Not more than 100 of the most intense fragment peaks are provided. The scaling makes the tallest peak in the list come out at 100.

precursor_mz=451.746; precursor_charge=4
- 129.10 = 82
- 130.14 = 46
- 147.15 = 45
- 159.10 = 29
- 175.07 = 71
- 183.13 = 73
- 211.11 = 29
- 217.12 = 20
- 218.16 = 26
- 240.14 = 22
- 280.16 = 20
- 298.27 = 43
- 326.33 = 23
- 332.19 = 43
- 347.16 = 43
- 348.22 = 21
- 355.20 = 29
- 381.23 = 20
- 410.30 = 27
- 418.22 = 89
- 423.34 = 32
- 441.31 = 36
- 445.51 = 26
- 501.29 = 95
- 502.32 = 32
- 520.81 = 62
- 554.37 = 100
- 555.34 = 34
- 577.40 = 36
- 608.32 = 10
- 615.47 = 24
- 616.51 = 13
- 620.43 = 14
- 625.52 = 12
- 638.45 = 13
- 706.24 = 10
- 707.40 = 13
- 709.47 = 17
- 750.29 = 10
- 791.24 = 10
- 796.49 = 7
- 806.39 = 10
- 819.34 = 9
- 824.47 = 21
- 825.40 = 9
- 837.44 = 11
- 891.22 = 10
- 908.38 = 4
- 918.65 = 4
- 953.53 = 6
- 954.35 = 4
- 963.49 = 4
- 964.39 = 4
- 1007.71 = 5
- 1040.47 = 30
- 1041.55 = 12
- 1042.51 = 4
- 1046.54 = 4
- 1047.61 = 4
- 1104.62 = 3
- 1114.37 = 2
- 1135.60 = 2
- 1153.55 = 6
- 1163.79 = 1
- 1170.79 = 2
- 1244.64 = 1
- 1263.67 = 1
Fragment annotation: y1-H2O or b2++ at 129.10; y1 at 147.15; y3++ at 159.10; y2 at 218.16; b2-NH3 at 240.14; b6++ or a3 at 326.33; y7++ at 355.20; b4-H2O at 423.34; b4 at 441.31; y5 at 501.29; y5 iso1 at 502.32; y10++ at 520.81; b5 at 554.37; b5 iso1 at 555.34; y11++ at 577.40; y6-H2O at 620.43; y6 at 638.45; y7 at 709.47; y8-H2O at 806.39; y8 at 824.47; y8 iso1 at 825.40; y9 at 953.53; y9 iso1 at 954.35; b9-NH3 at 963.49; y10 at 1040.47; y10 iso1 at 1041.55; y11 at 1153.55
Top candidate: KQPSLPLSEDAHPSVAK, near certain
Modified residues: none | Molecular formula: C79H130N22O26 | Cleavages seen: 12 of 16 | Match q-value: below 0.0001 | From protein: BAG family molecular chaperone regulator 5 (BAG5, Q9UL15) | Position in protein: 169-185 | Precursor neutral mass: 1802.955 Da | Order taken from the database: K1-S4, P13-S14

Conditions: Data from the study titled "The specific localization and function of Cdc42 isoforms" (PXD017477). Derived from Homo sapiens. GFP-Trap pull-down from transfected HEK cell lysates, on-bead trypsin/LysC digestion, C18 StageTip desalting; nanoLC C18 50 cm, 100 min gradient, Orbitrap Fusion with HCD and ion-trap MS/MS; Sequest HT/Proteome Discoverer search results (.msf). Experimental condition: strain: HEK; material: cell lysate; extract: GFP-Trap immunoprecipitation, on-bead trypsin/LysC digest; time: 2 days after transfection. The peptides come from proteins digested with trypsin. Tandem mass spectra were obtained on Orbitrap Fusion by means of HCD fragmentation. Fragments were measured at unit resolution, so match them within 0.5 m/z.